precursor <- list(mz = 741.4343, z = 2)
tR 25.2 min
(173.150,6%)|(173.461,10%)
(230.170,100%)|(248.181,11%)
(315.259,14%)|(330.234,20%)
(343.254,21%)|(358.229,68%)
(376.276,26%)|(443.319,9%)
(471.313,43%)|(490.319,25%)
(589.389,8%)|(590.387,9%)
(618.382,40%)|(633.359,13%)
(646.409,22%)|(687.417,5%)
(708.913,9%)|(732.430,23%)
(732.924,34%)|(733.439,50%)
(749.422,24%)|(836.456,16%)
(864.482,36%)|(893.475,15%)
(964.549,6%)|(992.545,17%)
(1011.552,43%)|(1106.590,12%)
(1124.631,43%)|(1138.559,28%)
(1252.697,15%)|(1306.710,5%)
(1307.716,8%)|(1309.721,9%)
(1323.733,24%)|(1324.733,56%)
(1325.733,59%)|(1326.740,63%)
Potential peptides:
* [+229.1629]-QLFMSGVNK[+229.1629] [very strong]
Elemental formula: C61[13C]8H114N14[15N]2O17S
Calculated mass: 1480.8478 Da
Error: +4.2 ppm
Share of listed intensity explained: 66%
Backbone bonds with an ion: 8 of 8
Source protein: ADP/ATP translocase 4 (SLC25A31, Q9H0C2)
Position in protein: 109-117
Peak assignments:
(173.150,6%) [?]|(173.461,10%) [?]
(230.170,100%) [cleaved tag]|(248.181,11%) [?]
(315.259,14%) [?]|(330.234,20%) [a1]
(343.254,21%) [?]|(358.229,68%) [b1]
(376.276,26%) [y1]|(443.319,9%) [a2]
(471.313,43%) [b2]|(490.319,25%) [y2]
(589.389,8%) [y3]|(590.387,9%) [a3]
(618.382,40%) [b3]|(633.359,13%) [?]
(646.409,22%) [y4]|(687.417,5%) [?]
(708.913,9%) [?]|(732.430,23%) [prec-H2O^2]
(732.924,34%) [prec-NH3^2]|(733.439,50%) [y5]
(749.422,24%) [b4]|(836.456,16%) [b5]
(864.482,36%) [y6]|(893.475,15%) [b6]
(964.549,6%) [a7]|(992.545,17%) [b7]
(1011.552,43%) [y7]|(1106.590,12%) [b8]
(1124.631,43%) [y8]|(1138.559,28%) [?]
(1252.697,15%) [?]|(1306.710,5%) [?]
(1307.716,8%) [?]|(1309.721,9%) [?]
(1323.733,24%) [?]|(1324.733,56%) [?]
(1325.733,59%) [?]|(1326.740,63%) [?]

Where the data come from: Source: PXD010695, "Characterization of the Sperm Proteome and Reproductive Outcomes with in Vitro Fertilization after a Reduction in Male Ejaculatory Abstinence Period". Sample: Homo sapiens. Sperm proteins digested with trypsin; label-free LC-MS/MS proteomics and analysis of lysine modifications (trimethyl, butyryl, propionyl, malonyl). Sample conditions: material: sperm from semen; clinical group: normal. The enzyme used for digestion was trypsin. Data were collected with HCD fragmentation on Orbitrap Fusion.